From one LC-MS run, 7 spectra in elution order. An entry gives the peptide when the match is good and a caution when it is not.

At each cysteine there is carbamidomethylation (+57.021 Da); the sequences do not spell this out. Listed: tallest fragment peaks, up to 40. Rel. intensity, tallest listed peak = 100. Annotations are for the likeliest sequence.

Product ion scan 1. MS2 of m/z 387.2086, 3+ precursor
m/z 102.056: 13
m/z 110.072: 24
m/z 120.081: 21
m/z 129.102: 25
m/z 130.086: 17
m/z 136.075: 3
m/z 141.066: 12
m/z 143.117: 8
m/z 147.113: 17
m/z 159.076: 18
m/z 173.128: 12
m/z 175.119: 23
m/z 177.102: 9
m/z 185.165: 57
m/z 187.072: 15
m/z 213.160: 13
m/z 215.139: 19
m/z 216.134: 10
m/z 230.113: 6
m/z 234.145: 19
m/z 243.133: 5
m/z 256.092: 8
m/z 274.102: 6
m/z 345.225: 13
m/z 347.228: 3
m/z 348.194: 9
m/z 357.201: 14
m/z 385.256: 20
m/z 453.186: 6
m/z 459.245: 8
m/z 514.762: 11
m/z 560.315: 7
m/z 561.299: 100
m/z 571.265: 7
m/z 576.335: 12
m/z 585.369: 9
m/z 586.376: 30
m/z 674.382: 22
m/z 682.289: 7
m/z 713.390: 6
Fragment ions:
imm E 102.06
imm H 110.07
imm F 120.08
y(1)-18 129.10
y(1)-17 130.09
y(1) 147.11
a(2) 215.14
y(2)-18 216.13
y(2) 234.15
b(2) 243.13
y(3) 347.23
y(6)-18^2+ 348.19
y(6)^2+ 357.20
y(8)^2+ 459.25
y(9)-18^2+ 514.76
y(5) 576.34
y(6) 713.39
Potential peptides: {"LEGFHTQISK": "99%"}
Molecular formula: C52H82N14O16; Theoretical neutral mass: 1158.6033 Da; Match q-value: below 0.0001; Neutral mass: 1158.604 Da

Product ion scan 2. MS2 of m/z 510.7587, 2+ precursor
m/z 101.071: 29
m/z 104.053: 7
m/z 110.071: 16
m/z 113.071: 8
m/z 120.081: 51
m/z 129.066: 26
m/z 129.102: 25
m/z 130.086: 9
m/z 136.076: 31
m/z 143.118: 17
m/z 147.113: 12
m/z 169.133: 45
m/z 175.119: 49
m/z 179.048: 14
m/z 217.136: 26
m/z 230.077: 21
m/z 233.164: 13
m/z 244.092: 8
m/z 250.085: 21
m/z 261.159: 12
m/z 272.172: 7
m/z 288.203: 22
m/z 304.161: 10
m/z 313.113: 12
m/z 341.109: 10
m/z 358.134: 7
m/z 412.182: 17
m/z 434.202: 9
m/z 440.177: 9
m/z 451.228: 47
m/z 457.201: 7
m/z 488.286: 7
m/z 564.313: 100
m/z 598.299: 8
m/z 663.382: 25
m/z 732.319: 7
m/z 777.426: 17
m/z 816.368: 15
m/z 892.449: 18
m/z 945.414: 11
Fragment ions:
a(2) 101.07
imm F 120.08
b(2) 129.07
y(1) 175.12
int DN 230.08
int IF-28 233.16
b(3) 244.09
int IF 261.16
y(2) 304.16
b(4)-17 341.11
b(4) 358.13
y(3)-17 434.20
b(5)-17 440.18
y(3) 451.23
b(5) 457.20
y(4) 564.31
y(5) 663.38
y(6) 777.43
y(7) 892.45
Potential peptides: {"GADNVIFER": "99%"}
Molecular formula: C44H69N13O15; Theoretical neutral mass: 1019.5036 Da; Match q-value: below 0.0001; Neutral mass: 1019.503 Da

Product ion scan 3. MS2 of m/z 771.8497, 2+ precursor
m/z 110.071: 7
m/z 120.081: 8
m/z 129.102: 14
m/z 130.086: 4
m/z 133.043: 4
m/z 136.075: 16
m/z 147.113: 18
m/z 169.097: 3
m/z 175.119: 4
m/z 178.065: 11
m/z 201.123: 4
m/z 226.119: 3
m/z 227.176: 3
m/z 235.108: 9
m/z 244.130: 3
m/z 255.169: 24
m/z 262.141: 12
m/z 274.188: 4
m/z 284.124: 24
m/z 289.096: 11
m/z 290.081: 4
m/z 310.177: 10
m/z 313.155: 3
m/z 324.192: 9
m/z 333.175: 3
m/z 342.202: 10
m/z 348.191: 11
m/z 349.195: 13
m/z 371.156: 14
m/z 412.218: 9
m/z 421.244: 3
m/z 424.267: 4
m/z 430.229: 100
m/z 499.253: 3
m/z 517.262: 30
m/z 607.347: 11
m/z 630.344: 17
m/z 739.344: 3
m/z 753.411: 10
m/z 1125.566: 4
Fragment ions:
y(1)-18 129.10
y(1)-17 130.09
a(1) 133.04
imm Y 136.08
y(1) 147.11
b(2) 289.10
y(2) 310.18
y(5) 607.35
y(10) 1125.57
Potential peptides: {"CQESGTCIPLSYK": "90%"}
Molecular formula: C64H103N17O23S2; Theoretical neutral mass: 1541.6854 Da; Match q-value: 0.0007; Neutral mass: 1541.685 Da

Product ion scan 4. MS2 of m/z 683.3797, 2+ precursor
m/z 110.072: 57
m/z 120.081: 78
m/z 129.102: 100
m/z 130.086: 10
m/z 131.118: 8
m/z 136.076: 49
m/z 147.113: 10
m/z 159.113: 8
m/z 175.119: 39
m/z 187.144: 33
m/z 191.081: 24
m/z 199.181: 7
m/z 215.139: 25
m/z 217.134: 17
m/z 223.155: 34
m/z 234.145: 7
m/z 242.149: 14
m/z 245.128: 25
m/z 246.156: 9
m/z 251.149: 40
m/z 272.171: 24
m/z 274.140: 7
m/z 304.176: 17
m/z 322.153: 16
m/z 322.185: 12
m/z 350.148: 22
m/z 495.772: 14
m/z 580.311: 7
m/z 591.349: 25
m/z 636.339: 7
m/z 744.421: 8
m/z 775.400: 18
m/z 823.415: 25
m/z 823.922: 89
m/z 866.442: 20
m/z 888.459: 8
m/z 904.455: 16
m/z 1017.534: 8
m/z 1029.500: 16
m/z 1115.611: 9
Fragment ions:
imm H 110.07
imm F 120.08
y(1)-18 129.10
y(1)-17 130.09
y(1) 147.11
a(2) 223.16
y(2) 234.15
b(2) 251.15
b(3)-18 304.18
b(3) 322.19
y(5) 591.35
b(7) 775.40
y(10) 1115.61
Potential peptides: {"HLAPDQIPFISK": "90%"}
Molecular formula: C64H100N16O17; Theoretical neutral mass: 1364.7452 Da; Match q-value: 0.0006; Neutral mass: 1364.745 Da

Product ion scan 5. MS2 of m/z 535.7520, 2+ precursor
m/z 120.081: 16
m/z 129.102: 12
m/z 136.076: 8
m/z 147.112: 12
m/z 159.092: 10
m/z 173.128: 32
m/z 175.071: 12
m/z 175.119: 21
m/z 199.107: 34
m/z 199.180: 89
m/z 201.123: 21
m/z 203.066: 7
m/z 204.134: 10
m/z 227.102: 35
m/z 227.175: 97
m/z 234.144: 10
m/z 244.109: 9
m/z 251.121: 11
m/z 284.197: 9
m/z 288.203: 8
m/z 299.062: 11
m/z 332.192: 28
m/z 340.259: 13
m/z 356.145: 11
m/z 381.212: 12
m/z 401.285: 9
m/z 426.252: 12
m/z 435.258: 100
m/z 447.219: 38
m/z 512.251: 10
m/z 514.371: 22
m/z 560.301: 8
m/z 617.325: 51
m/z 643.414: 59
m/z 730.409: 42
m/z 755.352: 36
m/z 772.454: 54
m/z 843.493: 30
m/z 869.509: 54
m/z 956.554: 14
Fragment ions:
imm F 120.08
y(1)-18 129.10
y(1) 147.11
imm W 159.09
a(2) 175.07
b(2) 203.07
y(2) 234.14
y(3) 381.21
y(4) 512.25
y(6) 755.35
Potential peptides: {"DSIGWMFSK": "90%"}
Molecular formula: C49H71N11O14S; Theoretical neutral mass: 1069.4903 Da; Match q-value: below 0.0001; Neutral mass: 1069.489 Da
Probable co-eluting peptide: ILILGLDGAGK (2+), giving y(2) 204.13, b(2) 227.18, y(4) 332.19, b(3) 340.26, y(5) 447.22, y(6) 560.30, y(7) 617.33, y(8) 730.41, y(9) 843.49

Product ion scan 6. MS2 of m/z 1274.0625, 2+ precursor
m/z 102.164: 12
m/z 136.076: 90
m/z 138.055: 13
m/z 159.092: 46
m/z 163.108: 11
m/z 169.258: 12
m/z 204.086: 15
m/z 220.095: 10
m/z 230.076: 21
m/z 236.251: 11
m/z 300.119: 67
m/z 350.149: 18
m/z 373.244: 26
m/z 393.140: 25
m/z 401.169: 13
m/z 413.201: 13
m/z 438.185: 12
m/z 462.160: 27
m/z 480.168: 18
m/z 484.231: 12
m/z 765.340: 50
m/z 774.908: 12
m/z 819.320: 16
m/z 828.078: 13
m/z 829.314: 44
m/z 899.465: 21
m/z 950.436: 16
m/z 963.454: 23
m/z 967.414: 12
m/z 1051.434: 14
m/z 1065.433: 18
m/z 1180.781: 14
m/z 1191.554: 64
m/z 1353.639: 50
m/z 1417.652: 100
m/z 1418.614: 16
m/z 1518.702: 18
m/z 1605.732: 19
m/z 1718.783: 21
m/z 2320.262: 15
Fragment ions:
imm Y 136.08
imm W 159.09
b(2) 230.08
int YW 350.15
b(3) 393.14
b(4)-18 462.16
b(4) 480.17
b(6) 829.31
y(8)-64 899.47
y(8) 963.45
y(10) 1191.55
y(12) 1417.65
y(13) 1518.70
y(14) 1605.73
y(15) 1718.78
Potential peptides: {"NDYSYWLSTPEPMPM[Oxidation]SM[Oxidation]QPLK": "80%"}
Neutral mass: 2546.110 Da

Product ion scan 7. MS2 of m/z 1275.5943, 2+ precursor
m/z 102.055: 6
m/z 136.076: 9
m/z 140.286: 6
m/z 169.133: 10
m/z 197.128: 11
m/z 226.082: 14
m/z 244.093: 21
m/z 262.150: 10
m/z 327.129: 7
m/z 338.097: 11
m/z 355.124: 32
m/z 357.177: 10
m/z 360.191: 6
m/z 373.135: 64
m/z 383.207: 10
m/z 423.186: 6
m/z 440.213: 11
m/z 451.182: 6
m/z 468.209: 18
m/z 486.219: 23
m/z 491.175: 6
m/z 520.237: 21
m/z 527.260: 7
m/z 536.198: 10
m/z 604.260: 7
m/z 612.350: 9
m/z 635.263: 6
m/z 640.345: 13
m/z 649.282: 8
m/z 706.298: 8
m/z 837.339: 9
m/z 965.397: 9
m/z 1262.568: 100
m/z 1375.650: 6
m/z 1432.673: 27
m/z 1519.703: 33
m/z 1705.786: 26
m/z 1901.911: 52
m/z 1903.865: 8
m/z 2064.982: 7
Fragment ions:
a(1) 102.06
imm Y 136.08
int PV-28 169.13
int PV 197.13
b(2)-18 226.08
b(2) 244.09
y(2) 262.15
b(3)-18 355.12
int NEI 357.18
int YPV 360.19
b(3) 373.14
int PVW 383.21
b(4)-18 468.21
b(4) 486.22
y(4) 520.24
int PVWSG 527.26
y(5) 635.26
int PVWSGL 640.35
b(5) 649.28
y(6) 706.30
y(7) 837.34
y(8) 965.40
y(11) 1262.57
y(12) 1375.65
y(13) 1432.67
y(14) 1519.70
y(15) 1705.79
y(17) 1901.91
y(18) 2064.98
Potential peptides: {"ENEIYPVWSGLPSLQMADEESR": "99%"}
Molecular formula: C111H168N28O39S; Theoretical neutral mass: 2549.1744 Da; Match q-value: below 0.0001; Neutral mass: 2549.174 Da

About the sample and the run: The sample under study is from Homo sapiens. Sample details: material: tumor tissue; clinical group: adamantinomatous craniopharyngioma. Enzyme used for proteolysis: trypsin. The fragmentation method was HCD, and the measurements were made on Q Exactive Plus.